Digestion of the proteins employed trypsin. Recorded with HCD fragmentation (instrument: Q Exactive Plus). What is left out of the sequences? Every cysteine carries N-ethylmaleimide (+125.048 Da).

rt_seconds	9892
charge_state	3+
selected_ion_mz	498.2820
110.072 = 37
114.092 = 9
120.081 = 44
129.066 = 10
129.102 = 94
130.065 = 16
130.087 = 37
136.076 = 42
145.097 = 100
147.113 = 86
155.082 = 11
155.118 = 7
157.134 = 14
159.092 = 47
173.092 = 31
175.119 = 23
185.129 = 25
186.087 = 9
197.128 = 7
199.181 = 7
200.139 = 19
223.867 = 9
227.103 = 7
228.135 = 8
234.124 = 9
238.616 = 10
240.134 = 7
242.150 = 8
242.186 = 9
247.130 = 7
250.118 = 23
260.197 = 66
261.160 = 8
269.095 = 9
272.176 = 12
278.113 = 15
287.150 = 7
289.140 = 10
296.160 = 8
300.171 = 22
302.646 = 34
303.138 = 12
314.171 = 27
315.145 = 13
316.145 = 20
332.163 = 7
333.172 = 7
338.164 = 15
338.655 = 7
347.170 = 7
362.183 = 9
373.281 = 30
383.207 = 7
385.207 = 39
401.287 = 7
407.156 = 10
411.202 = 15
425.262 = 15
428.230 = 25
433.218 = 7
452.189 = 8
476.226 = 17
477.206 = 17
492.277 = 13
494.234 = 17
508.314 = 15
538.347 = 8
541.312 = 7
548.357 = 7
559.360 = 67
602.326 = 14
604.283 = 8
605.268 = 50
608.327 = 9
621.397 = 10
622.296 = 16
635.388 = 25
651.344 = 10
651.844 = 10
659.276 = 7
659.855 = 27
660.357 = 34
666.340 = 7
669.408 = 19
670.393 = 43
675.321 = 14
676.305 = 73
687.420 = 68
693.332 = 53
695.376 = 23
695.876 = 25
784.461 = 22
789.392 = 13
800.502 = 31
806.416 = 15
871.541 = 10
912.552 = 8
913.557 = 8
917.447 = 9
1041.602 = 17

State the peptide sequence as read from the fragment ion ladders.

A precursor at m/z 498.2820 with charge 3+ means a neutral mass of 1491.824 Da.

y ions in order from the C-terminus, measured from water plus a proton (19.018):
y1 147.113: +128.095 = K
y2 260.197: +113.084 = L/I
y3 373.281: +113.084 = L/I
y4 559.360: +186.079 = W
y5 687.420: +128.060 = Q
y6 800.502: +113.082 = L/I
y7 871.541: +71.039 = A
Whole peptide (MH+) minus the last y ion: 621.29 = residues left unassigned

b series | from N-terminus | start H+ (1.007):
b2 242.150: +241.143 = a gap that fits L/I + Q (order open)
b4 494.234: +252.084 = a gap that fits D + H (order open)
b5 622.296: +128.062 = Q
b6 693.332: +71.036 = A
b7 806.416: +113.084 = L/I

From these steps alone: (241.143 Da)(252.084 Da)QALQWLLK. L stands for leucine or isoleucine, which have the same mass.

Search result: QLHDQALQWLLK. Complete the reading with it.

- QL: calculated 241.143, observed 241.143
- HD: calculated 252.086, observed 252.084
Whole peptide: calculated 1491.820 Da, measured 1491.824.

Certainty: very high, 99%
Peak annotations:
ion	m/z
y(1)-H2O	129.102
y(1)	147.113
b(6)-NH3	676.305
y(5)	687.420
y(4)	559.360
y(2)	260.197
b(6)	693.332
b(5)-NH3	605.268
imm. W	159.092
y(5)-NH3	670.393
imm. H	110.072
y(1)-NH3	130.087
b(5)-H2O^2+	302.646
y(6)	800.502
y(3)	373.281
internal AL	185.129
internal LQW	428.230
internal WL	300.171
b(4)-NH3	477.206
b(4)-H2O	476.226
b(4)	494.234
b(5)	622.296
b(6)-H2O^2+	338.164
b(7)	806.416
b(6)-H2O	675.321
internal AL-CO	157.134
internal QW	315.145
b(7)-NH3	789.392
prec-H2O^3+	492.277
internal WL-CO	272.176
b(5)-NH3^2+	303.138
y(7)	871.541
b(4)-H2O^2+	238.616
b(8)-NH3	917.447
b(3)-NH3	362.183
y(2)-H2O	242.186
b(2)	242.150
internal HDQA	452.189
b(5)-H2O	604.283
internal LQWL	541.312
b(6)^2+	347.170
internal QW-CO	287.150
b(6)-NH3^2+	338.655